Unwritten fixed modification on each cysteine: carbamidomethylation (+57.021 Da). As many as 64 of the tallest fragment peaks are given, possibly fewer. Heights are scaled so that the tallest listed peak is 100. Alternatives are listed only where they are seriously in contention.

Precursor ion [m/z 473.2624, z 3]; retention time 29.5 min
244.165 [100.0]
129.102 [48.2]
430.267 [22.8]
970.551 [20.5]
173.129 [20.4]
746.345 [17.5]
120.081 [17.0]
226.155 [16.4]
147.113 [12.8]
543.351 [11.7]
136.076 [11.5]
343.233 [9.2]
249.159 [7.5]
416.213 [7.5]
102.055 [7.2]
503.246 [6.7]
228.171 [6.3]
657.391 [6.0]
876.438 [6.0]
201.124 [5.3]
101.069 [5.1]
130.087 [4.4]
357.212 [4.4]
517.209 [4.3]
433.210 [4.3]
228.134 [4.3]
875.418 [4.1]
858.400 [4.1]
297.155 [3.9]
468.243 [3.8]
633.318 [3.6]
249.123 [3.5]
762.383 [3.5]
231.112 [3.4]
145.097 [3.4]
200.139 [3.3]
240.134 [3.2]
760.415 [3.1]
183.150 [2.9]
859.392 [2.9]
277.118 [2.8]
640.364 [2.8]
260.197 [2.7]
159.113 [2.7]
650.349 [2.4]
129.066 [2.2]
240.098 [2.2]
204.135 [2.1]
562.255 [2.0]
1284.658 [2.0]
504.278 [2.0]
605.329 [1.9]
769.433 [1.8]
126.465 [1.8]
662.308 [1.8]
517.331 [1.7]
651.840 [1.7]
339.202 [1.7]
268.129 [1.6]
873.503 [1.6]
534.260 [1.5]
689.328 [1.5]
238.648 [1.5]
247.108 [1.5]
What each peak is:
- 101.07: immonium Q
- 102.06: immonium E
- 120.08: immonium F
- 129.10: y(1)-18
- 130.09: y(1)-17
- 147.11: y(1)
- 173.13: internal LS-28
- 200.14: internal NL-28
- 201.12: internal LS
- 226.16: y(2)-18
- 228.13: internal NL
- 228.17: b(2)
- 244.17: y(2)
- 249.12: internal EF-28
- 277.12: internal EF
- 339.20: b(3)-18
- 343.23: y(3)
- 357.21: b(3)
- 430.27: y(4)
- 504.28: b(4)
- 543.35: y(5)
- 605.33: a(5)
- 633.32: b(5)
- 640.36: y(6)-17
- 657.39: y(6)
- 858.40: b(7)-17
- 875.42: b(7)
Suggested sequence: VKEFEQNLSVPK (0.99)
PTMs: none
Elemental formula: C64H104N16O20
Theoretical neutral mass: 1416.7613 Da
Error: +2.9 ppm
Cleavages seen: 10 of 11
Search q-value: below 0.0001
Protein match: Dienelactone hydrolase domain-containing protein (SMACR_05023, A0A8S9A2Q1)
Position in protein: 279-290
Taxon: Sordaria macrospora
Observed mass: 1416.765 Da
Order taken from the database: V1-K2

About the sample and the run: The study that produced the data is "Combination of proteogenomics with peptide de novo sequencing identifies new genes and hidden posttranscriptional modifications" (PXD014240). Organism: Sordaria macrospora. Recorded for this sample: strain: R19027 (wild type); genotype: wild type; genome: PRJNA391581; material: mycelium; time: 7 days; medium: BMM liquid medium; method: trypsin digestion, pH 8. The peptides come from proteins digested with trypsin.